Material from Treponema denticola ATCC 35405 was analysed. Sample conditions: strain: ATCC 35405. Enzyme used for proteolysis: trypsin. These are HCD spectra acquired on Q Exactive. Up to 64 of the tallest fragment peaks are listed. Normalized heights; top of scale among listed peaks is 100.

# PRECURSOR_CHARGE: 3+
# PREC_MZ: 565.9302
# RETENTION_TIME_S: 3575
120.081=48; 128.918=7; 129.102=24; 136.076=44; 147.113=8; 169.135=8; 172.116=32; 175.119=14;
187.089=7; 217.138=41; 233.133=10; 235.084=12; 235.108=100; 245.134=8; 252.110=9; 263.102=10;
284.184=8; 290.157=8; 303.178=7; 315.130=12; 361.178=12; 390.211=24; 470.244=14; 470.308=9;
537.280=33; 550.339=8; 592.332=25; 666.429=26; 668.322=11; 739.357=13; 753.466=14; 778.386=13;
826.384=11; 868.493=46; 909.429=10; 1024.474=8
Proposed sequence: MIINHNM(+15.99)SAMFSQR
Conf.: 0.95
Mods: oxidation on M7
Formula: C70H114N22O21S3
Calculated mass: 1694.7691 Da
Error: -0.2 ppm
Share of listed intensity explained: 33%
Backbone bonds with an ion: 8 of 13
Protein: Flagellin (TDE_1004, Q73NZ6)
Protein positions: 1-14
Organism: Treponema denticola
Neutral mass: 1694.769 Da
Order not fixed by the main ion series: M1-I2, I3-M7
Peak assignments: y1+ (175.119), y2+ (303.178), y3+ (390.211), y4+ (537.280), y5+ (668.322), y6+ (739.357), y7+ (826.384), b2+ (245.134), y6-H2O++ (361.178), y8-CH4SO+ (909.429), a2+ (217.138), F immonium (120.081)